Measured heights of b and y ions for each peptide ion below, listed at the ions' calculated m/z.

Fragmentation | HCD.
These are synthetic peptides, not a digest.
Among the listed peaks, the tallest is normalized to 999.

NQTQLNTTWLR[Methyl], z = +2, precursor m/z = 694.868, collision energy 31
189.135 220 [y1]
243.109 709 [b2]
302.219 120 [y2]
344.156 170 [b3]
472.215 40 [b4]
488.298 110 [y3]
573.817 529 [y9++]
585.299 30 [b5]
589.346 150 [y4]
690.393 230 [y5]
804.436 719 [y6]
917.520 679 [y7]
1045.579 460 [y8]
1146.627 999 [y9]

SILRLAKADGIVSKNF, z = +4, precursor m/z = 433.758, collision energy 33
166.086 340 [y1]
201.123 340 [b2]
235.658 10 [b4++]
248.132 10 [y4++]
280.129 390 [y2]
297.666 100 [y5++]
391.766 40 [b7++]
408.224 260 [y3]
413.259 40 [b12+++]
427.285 140 [b8++]
470.309 180 [b4]
484.798 210 [b9++]
495.256 999 [y4]
511.303 60 [y14+++]
513.309 220 [b10++]
569.851 70 [b11++]
583.393 120 [b5]
594.325 330 [y5]
654.430 519 [b6]
782.525 210 [b7]
853.562 100 [b8]
968.589 100 [b9]
1025.610 40 [b10]

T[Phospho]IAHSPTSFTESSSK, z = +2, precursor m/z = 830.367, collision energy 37
147.113 150 [y1]
234.145 270 [y2]
321.177 280 [y3]
408.209 290 [y4]
537.251 190 [y5]
638.299 170 [y6]
647.799 110 [y12++]
785.368 60 [y7]
872.400 110 [y8]
973.447 110 [y9]
1070.500 999 [y10]
1157.532 599 [y11]
1294.591 190 [y12]

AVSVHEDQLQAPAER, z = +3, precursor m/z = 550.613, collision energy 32
171.113 130 [b2]
175.119 120 [y1]
236.629 290 [y4++]
258.145 20 [b3]
272.148 30 [y5++]
304.162 30 [y2]
375.199 110 [y3]
433.704 60 [b8++]
472.251 999 [y4]
490.246 40 [b9++]
494.272 50 [b5]
543.289 739 [y5]
589.794 20 [b11++]
623.315 50 [b6]
647.313 120 [y11++]
671.347 480 [y6]
738.342 100 [b7]
740.363 110 [y13++]
784.431 70 [y7]
866.400 539 [b8]
912.490 20 [y8]
979.484 190 [b9]
1027.517 30 [y9]
1107.543 40 [b10]
1156.559 40 [y10]
1178.580 20 [b11]

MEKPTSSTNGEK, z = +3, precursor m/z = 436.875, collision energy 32
147.113 200 [y1]
261.090 110 [b2]
274.637 40 [y5++]
276.155 40 [y2]
333.177 250 [y3]
447.220 390 [y4]
460.720 360 [y9++]
524.767 120 [y10++]
548.267 340 [y5]
635.299 410 [y6]
722.332 450 [y7]
761.350 30 [b7]
823.379 280 [y8]
920.432 999 [y9]

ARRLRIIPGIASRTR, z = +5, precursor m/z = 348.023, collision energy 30
175.119 187 [y1]
218.482 250 [b5+++]
256.177 312 [b6+++]
276.167 125 [y2]
286.503 312 [y8+++]
293.871 187 [b7+++]
295.672 812 [y5++]
326.222 125 [b8+++]
327.220 250 [b5++]
345.230 375 [b9+++]
352.214 312 [y6++]
380.725 999 [y7++]
383.762 125 [b6++]
429.251 999 [y8++]
440.304 62 [b7++]
517.341 312 [b9++]

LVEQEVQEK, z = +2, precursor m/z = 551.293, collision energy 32
147.113 60 [y1]
213.160 450 [b2]
276.155 110 [y2]
342.202 40 [b3]
380.695 20 [y6++]
404.214 220 [y3]
445.217 20 [y7++]
470.261 10 [b4]
494.751 20 [y8++]
503.282 190 [y4]
599.304 30 [b5]
632.325 240 [y5]
760.384 230 [y6]
889.426 999 [y7]
988.495 160 [y8]

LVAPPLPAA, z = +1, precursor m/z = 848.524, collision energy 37
161.092 20 [y2]
213.160 110 [b2]
258.145 729 [y3]
284.197 40 [b3]
371.229 60 [y4]
381.250 30 [b4]
468.282 80 [y5]
478.302 50 [b5]
565.334 999 [y6]
591.386 30 [b6]

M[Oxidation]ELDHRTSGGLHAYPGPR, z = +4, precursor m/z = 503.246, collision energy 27
175.119 20 [y1]
213.627 90 [y4++]
277.085 60 [b2]
295.158 20 [y5++]
329.193 20 [y3]
390.169 40 [b3]
399.206 40 [y7++]
426.246 500 [y4]
450.879 220 [b12+++]
456.909 10 [y13+++]
474.558 220 [b13+++]
502.596 999 [y14+++]
505.196 120 [b4]
528.912 100 [b14+++]
540.938 100 [y15+++]
550.743 20 [b10++]
578.633 310 [y16+++]
589.309 120 [y5]
606.810 40 [y12++]
607.285 140 [b11++]
621.647 130 [y17+++]
660.346 160 [y6]
675.815 60 [b12++]
711.333 100 [b13++]
792.865 20 [b14++]

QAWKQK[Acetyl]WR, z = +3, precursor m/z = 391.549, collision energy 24
175.119 190 [y1]
200.103 60 [b2]
266.156 70 [y3++]
321.672 30 [b5++]
330.185 90 [y4++]
361.198 500 [y2]
394.232 999 [y5++]
487.272 659 [y6++]
514.277 60 [b4]
522.791 190 [y7++]
531.304 480 [y3]
642.336 330 [b5]
659.362 559 [y4]
787.457 110 [y5]